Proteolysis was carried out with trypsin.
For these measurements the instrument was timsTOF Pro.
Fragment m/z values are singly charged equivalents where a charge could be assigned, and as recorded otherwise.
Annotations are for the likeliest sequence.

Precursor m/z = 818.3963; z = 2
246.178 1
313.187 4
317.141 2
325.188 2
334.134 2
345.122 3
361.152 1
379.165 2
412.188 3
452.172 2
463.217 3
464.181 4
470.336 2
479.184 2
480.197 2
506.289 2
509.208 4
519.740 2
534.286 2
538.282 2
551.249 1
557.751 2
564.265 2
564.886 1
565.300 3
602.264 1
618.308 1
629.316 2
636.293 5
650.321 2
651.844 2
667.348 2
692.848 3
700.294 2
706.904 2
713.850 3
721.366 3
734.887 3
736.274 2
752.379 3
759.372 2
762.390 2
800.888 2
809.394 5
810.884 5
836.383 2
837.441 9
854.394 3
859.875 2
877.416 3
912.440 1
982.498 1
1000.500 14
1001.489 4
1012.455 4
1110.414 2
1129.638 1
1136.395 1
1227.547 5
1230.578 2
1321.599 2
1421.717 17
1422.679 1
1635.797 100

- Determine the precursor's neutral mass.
  1634.778 Da, the result of (m/z minus 1.00728) times 2.

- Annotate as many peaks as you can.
  246.178 y2+ | 361.152 b3-H2O+ | 379.165 b3+ | 538.282 y4+ | 629.316 y10++ | 636.293 b5+ | 809.394 precursor-H2O++ | 837.441 y7+ | 912.440 b7+ | 1000.500 y8+ | 1227.547 b10+

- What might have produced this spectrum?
  NTYEKYLGEEYVK (99%)

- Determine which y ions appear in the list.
  y2, y4, y7, y8 and y10.

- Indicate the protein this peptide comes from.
  Serotransferrin (TF, P02787), residues 664 to 676.

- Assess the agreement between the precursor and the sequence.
  We calculate m/z 818.3987, so the error is -2.9 ppm.

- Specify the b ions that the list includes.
  b3, b5, b7 and b10.